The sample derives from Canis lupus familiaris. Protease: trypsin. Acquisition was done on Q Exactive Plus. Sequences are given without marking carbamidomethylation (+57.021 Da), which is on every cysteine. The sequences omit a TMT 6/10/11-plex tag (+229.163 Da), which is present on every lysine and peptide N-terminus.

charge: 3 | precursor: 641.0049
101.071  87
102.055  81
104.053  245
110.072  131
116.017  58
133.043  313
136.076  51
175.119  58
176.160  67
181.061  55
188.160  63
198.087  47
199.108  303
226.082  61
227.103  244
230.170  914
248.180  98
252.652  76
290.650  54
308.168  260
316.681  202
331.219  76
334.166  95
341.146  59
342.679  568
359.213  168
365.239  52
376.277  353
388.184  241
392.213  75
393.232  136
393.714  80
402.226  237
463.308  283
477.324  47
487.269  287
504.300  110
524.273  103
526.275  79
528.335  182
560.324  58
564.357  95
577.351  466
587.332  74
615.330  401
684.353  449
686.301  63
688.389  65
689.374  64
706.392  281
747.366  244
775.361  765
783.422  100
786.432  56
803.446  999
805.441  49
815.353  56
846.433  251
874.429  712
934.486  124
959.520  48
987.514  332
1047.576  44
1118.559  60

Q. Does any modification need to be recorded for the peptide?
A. None.

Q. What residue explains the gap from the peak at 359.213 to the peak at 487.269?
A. Observed difference: 128.056. Matching residue: glutamine (Q). Residue mass: 128.059.

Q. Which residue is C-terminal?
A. Lysine (K).

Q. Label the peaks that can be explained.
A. 376.28 y1 +K, 463.31 y2 +S, 577.35 y3 +N, 706.39 y4 +E, 803.45 y5 +P, 402.23 y5²⁺, 934.49 y6 +M, 1047.58 y7 +I, 359.21 b1 +E, 487.27 b2 +Q, 615.33 b3 +Q, 775.36 b4 +C, 874.43 b5 +V, 987.51 b6 +I, 1118.56 b7 +M, 560.32 y3-NH3, 688.39 y4-H2O, 393.71 y5-NH3²⁺, 331.22 a1, 587.33 a3, 747.37 a4, 846.43 a5, 959.52 a6, 199.11 PE-CO internal, 227.10 PE internal, 341.15 PEN internal, 101.07 immonium Q, 102.06 immonium E, 104.05 immonium M, 133.04 immonium C(cam), 230.17 tag ion

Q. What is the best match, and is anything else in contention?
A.
#1 EQQCVIMPENSK | 0.99

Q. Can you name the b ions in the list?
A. b1, b2, b3, b4, b5, b6 and b7.

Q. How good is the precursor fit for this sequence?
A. The expected m/z is 641.0023, making the error +4.1 ppm.

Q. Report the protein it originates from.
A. Plasminogen (PLG, A0A8C0N481), residues 70 to 81.